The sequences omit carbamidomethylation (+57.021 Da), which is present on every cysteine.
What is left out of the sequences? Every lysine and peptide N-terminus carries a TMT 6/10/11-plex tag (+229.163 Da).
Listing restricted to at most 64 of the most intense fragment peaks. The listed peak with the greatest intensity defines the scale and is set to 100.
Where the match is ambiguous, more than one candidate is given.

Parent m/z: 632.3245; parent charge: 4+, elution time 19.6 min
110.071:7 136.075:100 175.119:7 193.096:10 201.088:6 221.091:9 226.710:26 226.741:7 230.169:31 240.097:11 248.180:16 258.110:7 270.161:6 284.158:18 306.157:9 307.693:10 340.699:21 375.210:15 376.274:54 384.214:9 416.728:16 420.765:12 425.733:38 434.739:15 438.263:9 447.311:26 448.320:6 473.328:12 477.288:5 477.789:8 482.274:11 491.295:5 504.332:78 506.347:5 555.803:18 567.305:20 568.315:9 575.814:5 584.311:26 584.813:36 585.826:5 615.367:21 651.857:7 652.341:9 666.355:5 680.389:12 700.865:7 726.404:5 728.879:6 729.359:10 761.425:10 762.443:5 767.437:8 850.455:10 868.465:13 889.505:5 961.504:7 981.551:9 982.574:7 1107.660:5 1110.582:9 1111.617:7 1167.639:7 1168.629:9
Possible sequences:
#1 AHELSTIEGYSGYGAEQGAK (prob. 0.99)
Modifications: only the fixed ones; Molecular formula: C105[13C]8H174N26[15N]2O37; Calculated mass: 2525.2804 Da; Precursor mass error: -4.5 ppm; Share of listed intensity explained: 78%; Backbone bonds with an ion: 14 of 19; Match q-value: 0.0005; Protein: LL-diaminopimelate aminotransferase, chloroplastic (DAP, Q93ZN9); Measured neutral mass: 2525.269 Da; Order not shown by the fragments: A1-H2, Y10-Y13, E16-Q17
Ions assigned: immonium H (110.071), immonium Y (136.075), internal-GY-28 (193.096), internal-AE (201.088), internal-GY (221.091), tag ion (230.169), internal-EQ-18 (240.097), internal-EQ (258.110), b3^2 (284.158), b4^2 (340.699), b5-18^2 (375.210), y1 (376.274), b5^2 (384.214), y6^2 (416.728), b6-18^2 (425.733), b6^2 (434.739), b2 (438.263), y2 (447.311), y2 iso1 (448.320), b7-18^2 (482.274), y3 (504.332), b8^2 (555.803), b3 (567.305), b3 iso1 (568.315), b9^2 (584.311), b9^2 iso1 (584.813), y4-17 (615.367), b4 (680.389), b12-18^2 (728.879), y5 (761.425), b5 (767.437), b6-18 (850.455), b6 (868.465), y7 (889.505), b7 (981.551), b8 (1110.582), b9 (1167.639), b9 iso1 (1168.629)

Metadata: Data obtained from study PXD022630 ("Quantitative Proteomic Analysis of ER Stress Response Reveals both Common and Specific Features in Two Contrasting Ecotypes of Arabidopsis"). The biological material was derived from Arabidopsis thaliana. The sample: material: whole seedlings. The protein sample was treated with trypsin for digestion. These are HCD spectra acquired on Q Exactive.